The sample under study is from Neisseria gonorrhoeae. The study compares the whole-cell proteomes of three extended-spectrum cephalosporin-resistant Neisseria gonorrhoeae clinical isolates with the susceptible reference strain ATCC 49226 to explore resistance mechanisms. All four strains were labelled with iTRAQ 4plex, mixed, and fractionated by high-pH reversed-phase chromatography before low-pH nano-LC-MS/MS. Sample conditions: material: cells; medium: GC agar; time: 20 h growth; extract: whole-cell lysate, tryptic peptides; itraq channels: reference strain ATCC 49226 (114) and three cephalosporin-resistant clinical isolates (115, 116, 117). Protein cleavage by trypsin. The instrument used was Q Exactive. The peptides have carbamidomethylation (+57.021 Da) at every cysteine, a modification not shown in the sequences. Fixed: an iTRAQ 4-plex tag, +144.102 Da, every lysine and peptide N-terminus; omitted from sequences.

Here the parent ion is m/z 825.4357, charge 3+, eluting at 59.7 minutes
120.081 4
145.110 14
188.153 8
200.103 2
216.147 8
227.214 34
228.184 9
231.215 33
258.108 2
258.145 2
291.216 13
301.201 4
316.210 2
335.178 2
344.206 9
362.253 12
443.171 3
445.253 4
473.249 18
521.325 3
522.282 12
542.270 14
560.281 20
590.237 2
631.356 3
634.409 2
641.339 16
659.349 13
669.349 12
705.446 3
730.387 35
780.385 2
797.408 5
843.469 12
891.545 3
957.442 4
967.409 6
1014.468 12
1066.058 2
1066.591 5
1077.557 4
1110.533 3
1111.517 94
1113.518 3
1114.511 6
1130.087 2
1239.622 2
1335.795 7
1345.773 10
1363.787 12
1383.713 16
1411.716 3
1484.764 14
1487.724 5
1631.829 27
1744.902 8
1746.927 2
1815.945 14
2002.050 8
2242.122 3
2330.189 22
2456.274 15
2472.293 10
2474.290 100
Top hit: AQESVAIFTKPGCQFCAK [99%]
Mods: only the fixed ones
Elemental formula: C101[13C]9H176N27[15N]3O30S2
Error: +1.2 ppm
Share of listed intensity explained: 77%
Bond coverage: 17 of 17
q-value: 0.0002
Measured neutral mass: 2473.285 Da
Order not fixed by the main ion series: none
Marked peaks:
* 120.081 = imm(F)
* 145.110 = intact tag
* 188.153 = a1
* 216.147 = b1
* 258.108 = internal-QE
* 258.145 = internal-SVA
* 291.216 = y1
* 316.210 = a2
* 335.178 = y4^2
* 344.206 = b2
* 362.253 = y2
* 443.171 = internal-PGCQ
* 445.253 = a3
* 473.249 = b3
* 521.325 = internal-FTK
* 522.282 = y3
* 542.270 = b4-H2O
* 560.281 = b4
* 590.237 = internal-PGCQF
* 631.356 = a5
* 634.409 = internal-IFTK
* 641.339 = b5-H2O
* 659.349 = b5
* 669.349 = y4
* 730.387 = b6
* 780.385 = y5-NH3
* 797.408 = y5
* 843.469 = b7
* 957.442 = y6
* 1014.468 = y7
* 1066.058 = y16^2
* 1111.517 = y8
* 1130.087 = y17^2
* 1335.795 = a10
* 1345.773 = b10-H2O
* 1363.787 = b10
* 1383.713 = y9
* 1484.764 = y10
* 1631.829 = y11
* 1744.902 = y12
* 1815.945 = y13
* 2002.050 = y15
* 2242.122 = y17-NH3
* 2474.290 = parent